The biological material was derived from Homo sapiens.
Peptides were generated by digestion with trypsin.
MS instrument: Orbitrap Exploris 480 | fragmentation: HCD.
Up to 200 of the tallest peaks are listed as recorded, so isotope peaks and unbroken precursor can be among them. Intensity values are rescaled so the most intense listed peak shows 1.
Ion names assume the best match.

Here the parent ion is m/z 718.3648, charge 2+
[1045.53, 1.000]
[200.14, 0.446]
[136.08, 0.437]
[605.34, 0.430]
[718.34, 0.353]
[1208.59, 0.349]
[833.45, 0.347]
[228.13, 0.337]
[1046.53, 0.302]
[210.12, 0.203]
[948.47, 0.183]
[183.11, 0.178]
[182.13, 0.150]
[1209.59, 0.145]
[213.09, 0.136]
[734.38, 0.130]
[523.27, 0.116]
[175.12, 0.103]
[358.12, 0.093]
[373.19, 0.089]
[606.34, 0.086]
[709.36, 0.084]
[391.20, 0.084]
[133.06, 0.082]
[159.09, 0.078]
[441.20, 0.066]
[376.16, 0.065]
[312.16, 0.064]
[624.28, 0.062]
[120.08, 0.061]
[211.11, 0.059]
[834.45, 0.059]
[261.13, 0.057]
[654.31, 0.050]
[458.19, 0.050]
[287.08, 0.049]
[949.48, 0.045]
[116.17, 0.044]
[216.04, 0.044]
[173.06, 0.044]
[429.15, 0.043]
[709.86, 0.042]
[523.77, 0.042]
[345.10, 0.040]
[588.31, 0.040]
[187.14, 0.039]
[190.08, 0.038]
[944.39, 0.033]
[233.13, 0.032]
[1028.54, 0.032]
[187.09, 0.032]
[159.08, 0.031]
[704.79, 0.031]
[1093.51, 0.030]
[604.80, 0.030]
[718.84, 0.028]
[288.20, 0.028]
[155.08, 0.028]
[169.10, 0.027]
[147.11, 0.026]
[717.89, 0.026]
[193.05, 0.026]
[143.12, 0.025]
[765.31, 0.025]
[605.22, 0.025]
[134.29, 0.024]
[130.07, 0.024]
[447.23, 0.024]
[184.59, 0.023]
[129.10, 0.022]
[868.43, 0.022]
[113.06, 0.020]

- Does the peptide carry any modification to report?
  No.

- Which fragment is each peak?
  1045.53: y9, 200.14: a2, 136.08: immonium Y, 605.34: y5, 1208.59: y10, 833.45: y7, 228.13: b2, 1046.53: y9 iso1, 210.12: b2-H2O, 948.47: y8, 1209.59: y10 iso1, 213.09: int(PD), 734.38: y6, 523.27: y9++, 175.12: y1, 373.19: b3-H2O, 606.34: y5 iso1, 709.36: p-H2O++, 391.20: b3, 441.20: int(PDVE), 312.16: int(PDV), 211.11: b2-NH3, 834.45: y7 iso1, 949.48: y8 iso1, 709.86: p-H2O++ iso1, 523.77: y9++ iso1, 588.31: y5-NH3, 604.80: y10++, 288.20: y2, 155.08: int(PG)

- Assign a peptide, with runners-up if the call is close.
  QVYPDVEPGYLR - 0.99